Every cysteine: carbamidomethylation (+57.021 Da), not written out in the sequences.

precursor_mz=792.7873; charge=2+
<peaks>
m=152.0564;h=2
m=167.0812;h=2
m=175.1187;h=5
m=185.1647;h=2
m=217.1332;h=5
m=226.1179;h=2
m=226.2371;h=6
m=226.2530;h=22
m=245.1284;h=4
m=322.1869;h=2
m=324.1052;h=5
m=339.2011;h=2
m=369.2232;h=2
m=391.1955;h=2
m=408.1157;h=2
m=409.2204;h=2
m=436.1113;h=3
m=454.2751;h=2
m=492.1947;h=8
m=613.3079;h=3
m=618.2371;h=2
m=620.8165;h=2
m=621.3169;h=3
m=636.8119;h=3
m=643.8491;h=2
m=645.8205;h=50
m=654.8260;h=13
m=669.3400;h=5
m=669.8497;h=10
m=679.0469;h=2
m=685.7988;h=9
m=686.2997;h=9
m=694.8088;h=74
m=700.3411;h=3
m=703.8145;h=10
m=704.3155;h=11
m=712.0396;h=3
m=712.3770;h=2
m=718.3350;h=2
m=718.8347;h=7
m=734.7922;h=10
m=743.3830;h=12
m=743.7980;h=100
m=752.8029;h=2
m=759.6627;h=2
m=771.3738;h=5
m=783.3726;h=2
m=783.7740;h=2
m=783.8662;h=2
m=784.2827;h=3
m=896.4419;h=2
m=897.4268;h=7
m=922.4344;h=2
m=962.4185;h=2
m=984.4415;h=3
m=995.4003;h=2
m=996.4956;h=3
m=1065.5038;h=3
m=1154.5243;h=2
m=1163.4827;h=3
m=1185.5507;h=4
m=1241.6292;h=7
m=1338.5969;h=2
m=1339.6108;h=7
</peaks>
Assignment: RS(+79.97)S(+79.97)VGS(+79.97)ASGFSFR (confidence 60%)
Explained peaks:
- y(1), 175.1187
- y(2), 322.1869
- y(3), 409.2204
- y(5), 613.3079
- y(6), 700.3411
- y(7), 771.3738
- y(9), 995.4003
- b(2), 324.1052
- y(9)-H3PO4, 897.4268
- y(10)-H3PO4, 996.4956
- y(11)-H3PO4, 1163.4827
- b(4)-H3PO4, 492.1947
- prec-H3PO4^2, 743.7980
- prec-H2O^2, 783.7740
- prec-NH3^2, 784.2827

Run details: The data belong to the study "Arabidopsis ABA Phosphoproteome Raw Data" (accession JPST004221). Taxonomy: Arabidopsis thaliana. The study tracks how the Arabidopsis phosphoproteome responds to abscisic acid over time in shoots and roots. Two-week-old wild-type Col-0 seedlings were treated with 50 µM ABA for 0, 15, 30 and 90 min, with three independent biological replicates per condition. The peptides come from proteins digested with trypsin. Instrument and fragmentation method: Q Exactive, HCD.